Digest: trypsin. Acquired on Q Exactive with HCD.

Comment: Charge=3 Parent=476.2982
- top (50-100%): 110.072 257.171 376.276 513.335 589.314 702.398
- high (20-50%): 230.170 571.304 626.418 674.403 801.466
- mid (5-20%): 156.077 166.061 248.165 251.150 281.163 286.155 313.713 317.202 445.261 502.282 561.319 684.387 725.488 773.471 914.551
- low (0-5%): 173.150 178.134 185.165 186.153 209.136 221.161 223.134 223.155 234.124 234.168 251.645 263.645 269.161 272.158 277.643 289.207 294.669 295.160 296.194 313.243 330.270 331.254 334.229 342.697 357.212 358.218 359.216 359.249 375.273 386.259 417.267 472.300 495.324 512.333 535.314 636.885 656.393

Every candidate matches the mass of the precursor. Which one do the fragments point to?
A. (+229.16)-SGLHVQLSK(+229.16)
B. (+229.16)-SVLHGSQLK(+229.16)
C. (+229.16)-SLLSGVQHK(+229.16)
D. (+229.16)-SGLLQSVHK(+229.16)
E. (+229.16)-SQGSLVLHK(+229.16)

E

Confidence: confident
Peak annotations: 376.276 is y1, 513.335 is y2, 257.171 is y2²⁺, 626.418 is y3, 313.713 is y3²⁺, 725.488 is y4, 317.202 is b1, 445.261 is b2, 502.282 is b3, 589.314 is b4, 702.398 is b5, 801.466 is b6, 914.551 is b7, 359.249 is y1-NH3, 495.324 is y2-H2O, 571.304 is b4-H2O, 684.387 is b5-H2O, 289.207 is a1, 417.267 is a2, 561.319 is a4, 674.403 is a5, 773.471 is a6, 223.155 is internal LH-CO, 251.150 is internal LH, 357.212 is internal GSLV, 110.072 is immonium H, 230.170 is whole tag